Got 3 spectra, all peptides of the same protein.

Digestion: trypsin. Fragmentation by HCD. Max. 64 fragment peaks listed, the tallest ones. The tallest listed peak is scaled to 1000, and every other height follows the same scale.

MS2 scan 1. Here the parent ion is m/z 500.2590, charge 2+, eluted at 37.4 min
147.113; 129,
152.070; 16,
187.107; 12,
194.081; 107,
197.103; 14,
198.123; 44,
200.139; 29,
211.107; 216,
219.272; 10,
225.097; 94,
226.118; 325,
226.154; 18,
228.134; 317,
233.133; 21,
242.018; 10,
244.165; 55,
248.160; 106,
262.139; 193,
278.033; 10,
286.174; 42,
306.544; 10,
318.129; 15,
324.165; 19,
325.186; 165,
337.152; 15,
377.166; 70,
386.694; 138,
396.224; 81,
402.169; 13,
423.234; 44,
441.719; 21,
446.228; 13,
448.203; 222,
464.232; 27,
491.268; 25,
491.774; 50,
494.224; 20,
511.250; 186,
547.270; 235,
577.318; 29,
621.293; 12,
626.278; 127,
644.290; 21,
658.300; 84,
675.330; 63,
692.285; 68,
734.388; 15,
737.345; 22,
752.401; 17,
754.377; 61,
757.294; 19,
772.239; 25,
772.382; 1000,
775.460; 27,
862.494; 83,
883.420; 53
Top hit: VQPQVADDK
P(correct): 99%
Marked peaks: {"y1": 147.113, "internal-QP-CO": 198.123, "a2": 200.139, "b2-NH3": 211.107, "internal-QP": 226.118, "b2": 228.134, "y2": 262.139, "b3": 325.186, "y3": 377.166, "y7²⁺": 386.694, "internal-PQVA": 396.224, "y8-H2O²⁺": 441.719, "y4": 448.203, "internal-PQVAD": 511.250, "y5": 547.270, "internal-PQVADD": 626.278, "y6-NH3": 658.300, "y6": 675.330, "y7-H2O": 754.377, "y7": 772.382, "y8-NH3": 883.420}
Probable co-eluting peptide: HSVVISETK [z=2] - b2 225.097, y2 248.160, b3 324.165, b4 423.234, y4 464.232, y5 577.318

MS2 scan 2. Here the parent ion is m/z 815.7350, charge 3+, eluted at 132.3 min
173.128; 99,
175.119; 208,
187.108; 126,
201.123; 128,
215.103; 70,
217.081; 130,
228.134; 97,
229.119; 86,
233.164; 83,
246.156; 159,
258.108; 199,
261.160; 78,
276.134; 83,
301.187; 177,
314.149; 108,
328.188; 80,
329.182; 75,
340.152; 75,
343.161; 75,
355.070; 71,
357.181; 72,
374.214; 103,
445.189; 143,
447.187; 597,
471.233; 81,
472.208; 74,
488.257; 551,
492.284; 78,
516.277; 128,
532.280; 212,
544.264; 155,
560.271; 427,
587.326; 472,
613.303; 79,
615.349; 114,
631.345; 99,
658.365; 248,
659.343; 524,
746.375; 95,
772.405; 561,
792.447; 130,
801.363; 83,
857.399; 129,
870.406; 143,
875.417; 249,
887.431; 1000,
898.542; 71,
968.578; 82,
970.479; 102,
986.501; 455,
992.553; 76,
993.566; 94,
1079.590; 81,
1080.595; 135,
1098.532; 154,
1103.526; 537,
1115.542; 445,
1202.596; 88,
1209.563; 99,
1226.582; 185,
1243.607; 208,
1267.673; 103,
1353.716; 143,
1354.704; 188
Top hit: PSFDIVSEIDVQEVDNAVNQAR
P(correct): 99%
Marked peaks: {"y1": 175.119, "internal-VS": 187.108, "internal-DI-CO": 201.123, "internal-DV": 215.103, "internal-SE": 217.081, "internal-VQ": 228.134, "internal-DI": 229.119, "y2": 246.156, "internal-QE": 258.108, "b3-H2O": 314.149, "internal-DIV": 328.188, "internal-DVQ": 343.161, "y3": 374.214, "b4": 447.187, "y4-NH3": 471.233, "y4": 488.257, "a5": 532.280, "b5": 560.271, "y5": 587.326, "y11-H2O²⁺": 613.303, "a6": 631.345, "y6": 658.365, "b6": 659.343, "b7": 746.375, "y7": 772.405, "b8-H2O": 857.399, "y8-NH3": 870.406, "b8": 875.417, "y8": 887.431, "b9-H2O": 970.479, "y9": 986.501, "b10": 1103.526, "y10": 1115.542, "b11": 1202.596, "y11-NH3": 1226.582, "y11": 1243.607}

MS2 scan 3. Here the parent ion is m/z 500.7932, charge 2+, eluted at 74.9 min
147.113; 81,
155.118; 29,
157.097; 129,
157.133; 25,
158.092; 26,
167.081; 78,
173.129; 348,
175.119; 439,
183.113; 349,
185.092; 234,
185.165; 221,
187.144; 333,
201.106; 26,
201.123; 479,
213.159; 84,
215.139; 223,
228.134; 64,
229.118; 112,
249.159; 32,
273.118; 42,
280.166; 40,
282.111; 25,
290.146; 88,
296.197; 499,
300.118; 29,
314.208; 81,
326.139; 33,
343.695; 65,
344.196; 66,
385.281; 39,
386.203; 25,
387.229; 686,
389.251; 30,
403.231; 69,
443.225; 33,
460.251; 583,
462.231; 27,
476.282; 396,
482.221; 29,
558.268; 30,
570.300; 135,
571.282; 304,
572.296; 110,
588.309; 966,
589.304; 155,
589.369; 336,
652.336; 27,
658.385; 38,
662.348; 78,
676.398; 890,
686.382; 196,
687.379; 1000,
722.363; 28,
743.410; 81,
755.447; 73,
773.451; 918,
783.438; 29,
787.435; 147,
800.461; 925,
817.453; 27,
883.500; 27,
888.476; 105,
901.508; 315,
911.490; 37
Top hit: VTLVQGIDR
P(correct): 99%
Marked peaks: {"y1-NH3": 158.092, "a2": 173.129, "y1": 175.119, "b2-H2O": 183.113, "internal-LV-CO": 185.165, "internal-TL-CO": 187.144, "b2": 201.123, "internal-LV": 213.159, "internal-TL": 215.139, "internal-VQ": 228.134, "internal-ID": 229.118, "y2-NH3": 273.118, "y2": 290.146, "b3-H2O": 296.197, "b3": 314.208, "y6²⁺": 344.196, "y3-NH3": 386.203, "y3": 403.231, "y4-NH3": 443.225, "y4": 460.251, "y5-H2O": 570.300, "y5-NH3": 571.282, "y5": 588.309, "y6": 687.379, "y7-NH3": 783.438, "y7": 800.461, "y8-H2O": 883.500, "y8": 901.508}

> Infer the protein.
Nucleotide-binding protein Bd0338 (Bd0338, Q6MQW5, Bdellovibrio bacteriovorus).

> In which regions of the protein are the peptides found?
PSFDIVSEIDVQEVDNAVNQAR (2-23), VTLVQGIDR (94-102), VQPQVADDK (119-127).

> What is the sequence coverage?
The coverage comes to 40 of 161 residues, or 25%.